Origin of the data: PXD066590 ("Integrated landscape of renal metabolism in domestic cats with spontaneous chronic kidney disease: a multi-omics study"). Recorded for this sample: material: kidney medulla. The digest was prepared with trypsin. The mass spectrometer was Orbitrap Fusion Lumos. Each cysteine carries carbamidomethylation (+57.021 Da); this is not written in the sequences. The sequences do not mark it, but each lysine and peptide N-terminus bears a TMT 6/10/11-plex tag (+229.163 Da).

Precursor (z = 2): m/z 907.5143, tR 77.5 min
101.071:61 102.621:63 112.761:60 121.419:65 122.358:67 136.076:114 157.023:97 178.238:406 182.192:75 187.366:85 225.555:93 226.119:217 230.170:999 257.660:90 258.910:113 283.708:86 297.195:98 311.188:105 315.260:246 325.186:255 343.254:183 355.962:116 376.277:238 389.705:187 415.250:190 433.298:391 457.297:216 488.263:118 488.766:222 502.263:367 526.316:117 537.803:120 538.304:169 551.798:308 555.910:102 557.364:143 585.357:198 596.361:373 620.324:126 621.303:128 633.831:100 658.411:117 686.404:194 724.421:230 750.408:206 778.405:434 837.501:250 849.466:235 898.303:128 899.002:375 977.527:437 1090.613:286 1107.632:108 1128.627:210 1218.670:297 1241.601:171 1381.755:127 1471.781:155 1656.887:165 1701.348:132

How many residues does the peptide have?
Peptide length = 11 residues.

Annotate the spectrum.
* 101.071 = Q immonium
* 136.076 = Y immonium
* 230.170 = whole tag
* 315.260 = a1
* 343.254 = b1
* 376.277 = y1
* 433.298 = y2
* 457.297 = b2
* 557.364 = a3
* 585.357 = b3
* 596.361 = y3
* 658.411 = a4
* 686.404 = b4
* 724.421 = y4
* 837.501 = y5
* 849.466 = b5
* 899.002 = precursor-17(2+)
* 977.527 = b6
* 1090.613 = b7
* 1128.627 = y7
* 1218.670 = b8
* 1471.781 = y10

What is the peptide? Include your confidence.
INQTYQLQYGK
Certainty: 0.99
Alternatives: none found

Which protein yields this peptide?
Annexin (ANXA5, A0ABI7ZFW7), residues 145 to 155.

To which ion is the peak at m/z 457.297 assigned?
What appears at m/z 457.297 is b2, namely the first 2 residues (IN), charge 1+.

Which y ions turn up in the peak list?
y1, y2, y3, y4, y5, y7 and y10.